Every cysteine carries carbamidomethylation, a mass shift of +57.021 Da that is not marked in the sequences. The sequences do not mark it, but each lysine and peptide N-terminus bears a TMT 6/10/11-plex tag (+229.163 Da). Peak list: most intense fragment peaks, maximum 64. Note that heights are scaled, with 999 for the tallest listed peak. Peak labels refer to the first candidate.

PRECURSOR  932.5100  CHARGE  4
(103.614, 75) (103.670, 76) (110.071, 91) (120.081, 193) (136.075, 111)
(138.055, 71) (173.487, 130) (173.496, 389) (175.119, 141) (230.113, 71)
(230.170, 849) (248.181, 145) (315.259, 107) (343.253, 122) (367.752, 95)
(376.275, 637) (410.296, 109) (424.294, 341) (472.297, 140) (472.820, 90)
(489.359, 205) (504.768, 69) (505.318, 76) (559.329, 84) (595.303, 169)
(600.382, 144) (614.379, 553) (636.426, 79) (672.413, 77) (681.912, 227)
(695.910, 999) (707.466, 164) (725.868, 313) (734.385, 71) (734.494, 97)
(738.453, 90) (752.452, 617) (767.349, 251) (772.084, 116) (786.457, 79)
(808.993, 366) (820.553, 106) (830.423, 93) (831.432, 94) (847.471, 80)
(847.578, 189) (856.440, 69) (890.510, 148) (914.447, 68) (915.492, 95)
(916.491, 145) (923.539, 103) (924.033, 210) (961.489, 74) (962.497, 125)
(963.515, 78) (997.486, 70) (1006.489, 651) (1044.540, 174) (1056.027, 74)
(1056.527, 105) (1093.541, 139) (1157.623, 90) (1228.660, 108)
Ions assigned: [(175.119, "y1+"), (595.303, "y4+"), (767.349, "y6+"), (725.868, "y10++"), (914.447, "y13++"), (1006.489, "y15++"), (1056.027, "y16++"), (734.494, "b2+"), (367.752, "b2++"), (847.578, "b3+"), (424.294, "b3++"), (472.820, "b4++"), (614.379, "b7++"), (695.910, "b8++"), (752.452, "b9++"), (808.993, "b10++"), (997.486, "y15-H2O++"), (856.440, "internal PNKDGD"), (120.081, "imm. F"), (136.075, "imm. Y"), (230.170, "intact tag"), (1056.527, "y16++ isotope")]
Potential peptides:
1. FKLPPGEYILVPSTFEPNKDGDFCIR (0.99)
Elemental formula: C165[13C]12H271N36[15N]3O46S
Monoisotopic mass: 3726.0100 Da
Intensity explained: 54%
Bond coverage: 13 of 25
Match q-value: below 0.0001
Measured neutral mass: 3726.011 Da
Another precursor seems to contribute: IESLNEEIAFLK [z=2] - y1+ 376.275, b2+ 472.297, y2+ 489.359, b3+ 559.329, y3+ 636.426, b4+ 672.413, y4+ 707.466, b5+ 786.457, y5+ 820.553, b6+ 915.492, b7+ 1044.540, b8+ 1157.623, b9+ 1228.660

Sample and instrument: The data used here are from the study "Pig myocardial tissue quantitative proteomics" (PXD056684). The material is from Sus scrofa domesticus. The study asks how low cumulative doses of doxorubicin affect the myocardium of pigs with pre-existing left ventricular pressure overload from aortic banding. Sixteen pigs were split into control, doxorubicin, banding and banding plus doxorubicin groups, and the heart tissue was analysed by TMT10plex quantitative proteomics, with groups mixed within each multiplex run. Experimental condition: strain: Large White; material: myocardial tissue. Peptides were generated by digestion with trypsin. Data were collected with HCD fragmentation on Orbitrap Fusion.